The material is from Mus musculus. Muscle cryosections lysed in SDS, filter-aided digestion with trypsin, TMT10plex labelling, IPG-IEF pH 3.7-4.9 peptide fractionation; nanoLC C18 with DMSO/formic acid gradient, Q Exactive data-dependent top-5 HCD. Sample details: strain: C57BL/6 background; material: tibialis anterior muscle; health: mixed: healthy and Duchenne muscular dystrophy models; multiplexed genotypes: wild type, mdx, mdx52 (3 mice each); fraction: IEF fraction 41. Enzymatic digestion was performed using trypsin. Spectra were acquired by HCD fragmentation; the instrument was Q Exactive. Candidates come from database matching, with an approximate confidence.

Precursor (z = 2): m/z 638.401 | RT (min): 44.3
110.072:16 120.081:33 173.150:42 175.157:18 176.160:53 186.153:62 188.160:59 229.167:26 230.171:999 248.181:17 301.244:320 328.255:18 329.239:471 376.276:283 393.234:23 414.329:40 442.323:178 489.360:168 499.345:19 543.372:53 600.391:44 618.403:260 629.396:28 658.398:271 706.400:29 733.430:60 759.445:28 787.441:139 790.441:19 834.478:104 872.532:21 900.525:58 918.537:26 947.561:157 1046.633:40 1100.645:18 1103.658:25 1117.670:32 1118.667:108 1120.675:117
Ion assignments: 376.28 = y1 +K[TMT6plex], 489.36 = y2 +L, 618.40 = y3 +E, 733.43 = y4 +D, 834.48 = y5 +T, 947.56 = y6 +L, 329.24 = b1 +[TMT6plex]-V, 442.32 = b2 +L, 543.37 = b3 +T, 658.40 = b4 +D, 787.44 = b5 +E, 900.53 = b6 +L, 600.39 = y3-H2O, 301.24 = a1, 414.33 = a2, 759.45 = a5, 872.53 = a6, 629.40 = p-H2O++, 230.17 = tag ion
Best match: [TMT6plex]-VLTDELK[TMT6plex]
Certainty: firm, 99%
Monoisotopic mass: 1274.7851 Da; Explained intensity: 82%; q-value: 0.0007; Protein: Transforming growth factor-beta-induced protein ig-h3 (Tgfbi, P82198); Measured neutral mass: 1274.787 Da